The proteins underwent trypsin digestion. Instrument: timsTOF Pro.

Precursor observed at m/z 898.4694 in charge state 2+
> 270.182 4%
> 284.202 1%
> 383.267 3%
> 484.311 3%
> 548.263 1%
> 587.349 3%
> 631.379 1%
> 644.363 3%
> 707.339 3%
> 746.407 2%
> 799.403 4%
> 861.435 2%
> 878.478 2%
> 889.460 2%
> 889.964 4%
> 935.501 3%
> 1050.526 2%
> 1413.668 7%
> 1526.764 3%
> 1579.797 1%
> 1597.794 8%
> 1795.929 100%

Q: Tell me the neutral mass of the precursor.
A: With 1.00728 as the proton mass, (m/z − 1.00728) × 2 = 1794.924 Da.

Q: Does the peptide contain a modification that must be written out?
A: No, there is none to report.

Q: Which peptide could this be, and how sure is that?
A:
  VVALTFDDGPHGTLTPR, near certain, 99%

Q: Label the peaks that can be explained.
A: 1795.929 -> precursor, 1597.794 -> y15, 1413.668 -> y13, 889.964 -> precursor-NH3²⁺, 799.403 -> y15²⁺, 270.182 -> b3, 1526.764 -> y14, 935.501 -> y9, 707.339 -> y13²⁺, 383.267 -> b4, 644.363 -> y6, 484.311 -> b5, 587.349 -> y5, 861.435 -> b8, 746.407 -> b7, 889.460 -> precursor-H2O²⁺, 1050.526 -> y10, 878.478 -> y8, 1579.797 -> y15-H2O, 631.379 -> b6

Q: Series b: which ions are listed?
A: b3, b4, b5, b6, b7 and b8.

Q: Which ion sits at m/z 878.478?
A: m/z 878.478 corresponds to y8, i.e. the last 8 residues (PHGTLTPR), charge 1+.